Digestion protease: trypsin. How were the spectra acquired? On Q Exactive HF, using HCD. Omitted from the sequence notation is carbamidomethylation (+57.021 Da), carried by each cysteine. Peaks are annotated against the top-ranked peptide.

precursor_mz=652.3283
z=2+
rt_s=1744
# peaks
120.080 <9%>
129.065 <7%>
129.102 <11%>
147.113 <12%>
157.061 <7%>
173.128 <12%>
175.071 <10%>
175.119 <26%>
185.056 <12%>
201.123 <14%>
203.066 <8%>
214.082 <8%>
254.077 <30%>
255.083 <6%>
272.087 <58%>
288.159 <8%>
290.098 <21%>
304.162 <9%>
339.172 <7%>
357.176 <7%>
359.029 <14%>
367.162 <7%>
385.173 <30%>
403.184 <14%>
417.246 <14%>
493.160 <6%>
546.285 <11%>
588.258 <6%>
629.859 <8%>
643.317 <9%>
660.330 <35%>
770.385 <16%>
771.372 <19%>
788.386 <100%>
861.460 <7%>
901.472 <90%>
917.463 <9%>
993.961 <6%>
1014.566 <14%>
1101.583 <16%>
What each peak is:
y1 +R 175.12
y2 +E 304.16
y3 +I 417.25
y4 +E 546.29
y5 +N 660.33
y6 +Q 788.39
y7 +I 901.47
y8 +L 1014.57
y9 +S 1101.58
b2 +DS 203.07
b3 +S 290.10
b4 +L 403.18
y6-H2O 770.39
y6-NH3 771.37
b2-H2O 185.06
b3-H2O 272.09
b4-H2O 385.17
a2 175.07
prec-H2O²⁺ 643.32
int SL-CO 173.13
int SL 201.12
int NEI 357.18
Peptide candidates:
#1 DSSLIQNEIER: high, 99%
Elemental formula: C53H90N16O22
Mass error: +0.4 ppm
Residues the ladder does not order: D1-S2